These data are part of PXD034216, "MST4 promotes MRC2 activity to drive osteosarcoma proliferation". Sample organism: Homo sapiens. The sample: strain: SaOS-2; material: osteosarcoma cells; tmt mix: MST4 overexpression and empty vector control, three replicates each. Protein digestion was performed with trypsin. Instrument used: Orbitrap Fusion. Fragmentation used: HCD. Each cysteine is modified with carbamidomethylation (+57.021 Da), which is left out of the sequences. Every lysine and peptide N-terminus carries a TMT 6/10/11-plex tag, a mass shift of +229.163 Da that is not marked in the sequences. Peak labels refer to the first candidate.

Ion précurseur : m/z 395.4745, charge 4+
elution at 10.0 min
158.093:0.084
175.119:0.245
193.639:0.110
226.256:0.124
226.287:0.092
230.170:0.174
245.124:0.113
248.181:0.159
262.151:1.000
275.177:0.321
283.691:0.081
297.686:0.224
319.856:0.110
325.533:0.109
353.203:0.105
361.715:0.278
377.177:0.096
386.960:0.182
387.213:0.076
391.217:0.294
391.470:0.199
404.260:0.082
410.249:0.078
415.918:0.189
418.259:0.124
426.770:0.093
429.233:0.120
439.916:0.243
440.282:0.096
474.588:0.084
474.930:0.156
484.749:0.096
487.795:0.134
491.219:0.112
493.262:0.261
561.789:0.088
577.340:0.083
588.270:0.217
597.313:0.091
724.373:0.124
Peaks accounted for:
m/z 175.119: y1 +R
m/z 262.151: y2 +S
m/z 377.177: y3 +D
m/z 491.219: y4 +N
m/z 588.270: y5 +P
m/z 429.233: y7++ +LR
m/z 493.262: y8++ +Q
m/z 561.789: y9++ +H
m/z 597.313: y10++ +A
m/z 193.639: b1++ +R
m/z 297.686: b3++ +AH
m/z 361.715: b4++ +Q
m/z 418.259: b5++ +L
m/z 439.916: b9+++
m/z 158.093: y1-NH3
m/z 245.124: y2-NH3
m/z 484.749: y8-NH3++
m/z 440.282: b2-NH3
m/z 577.340: b3-NH3
m/z 353.203: b4-NH3++
m/z 487.795: b6-NH3++
m/z 391.217: precursor-NH3++++
m/z 230.170: whole tag
m/z 391.470: precursor-NH3++++ isotope
Proposed sequence: RAHQLRPNDSR
Estimated confidence: 0.99
Share of listed intensity explained: 69%; Cleavages seen: 10 of 10; Protein's organism: Homo sapiens; Precursor neutral mass: 1577.869 Da